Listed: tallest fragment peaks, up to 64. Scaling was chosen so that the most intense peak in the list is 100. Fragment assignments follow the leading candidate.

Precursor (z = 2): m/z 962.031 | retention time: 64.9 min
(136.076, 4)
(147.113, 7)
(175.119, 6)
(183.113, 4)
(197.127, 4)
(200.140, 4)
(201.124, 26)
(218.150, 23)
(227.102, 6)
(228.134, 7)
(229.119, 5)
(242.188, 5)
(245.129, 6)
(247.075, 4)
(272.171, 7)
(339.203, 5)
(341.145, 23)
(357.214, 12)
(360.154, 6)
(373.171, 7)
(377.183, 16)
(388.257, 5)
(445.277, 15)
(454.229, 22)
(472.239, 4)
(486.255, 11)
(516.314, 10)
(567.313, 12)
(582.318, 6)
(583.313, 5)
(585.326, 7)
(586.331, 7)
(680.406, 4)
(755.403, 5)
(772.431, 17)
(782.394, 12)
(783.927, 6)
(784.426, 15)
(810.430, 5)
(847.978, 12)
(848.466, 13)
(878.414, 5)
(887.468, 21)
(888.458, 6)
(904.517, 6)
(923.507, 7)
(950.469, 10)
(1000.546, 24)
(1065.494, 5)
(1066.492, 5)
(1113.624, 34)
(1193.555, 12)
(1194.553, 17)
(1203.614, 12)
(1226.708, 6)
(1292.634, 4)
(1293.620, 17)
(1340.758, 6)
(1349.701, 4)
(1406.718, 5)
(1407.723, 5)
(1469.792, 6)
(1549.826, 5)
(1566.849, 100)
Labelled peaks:
147.11	y1
200.14	y2-H2O
201.12	a2
218.15	y2
227.10	int(PE)
228.13	int(NI)
229.12	b2
242.19	int(LK)
339.20	b3-H2O
341.15	int(PEN)
357.21	b3
388.26	y4
445.28	y5
454.23	int(PENI)
516.31	y6
567.31	b10-H2O++
583.31	b5
755.40	y8-NH3
772.43	y8
783.93	y15++
810.43	b7
847.98	y16++
887.47	y9
904.52	y17++
923.51	b8
1000.55	y10
1113.62	y11
1226.71	y12
1340.76	y13
1469.79	y14
1549.83	y15-NH3
1566.85	y15
Top candidate: DLKPENILLDQQAGGIAK - 0.99
Mods: none; Formula: C84H143N23O28; Intensity explained: 64%; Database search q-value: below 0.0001; From protein: Serine/threonine protein kinase (MXAN_1163, Q1DD50); Residues: 143-160; Protein's organism: Myxococcus xanthus

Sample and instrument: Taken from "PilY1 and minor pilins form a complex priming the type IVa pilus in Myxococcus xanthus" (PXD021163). Sample species: Myxococcus xanthus DK 1622. Peptides were generated by digestion with trypsin. The experiment used Q Exactive as its mass spectrometer.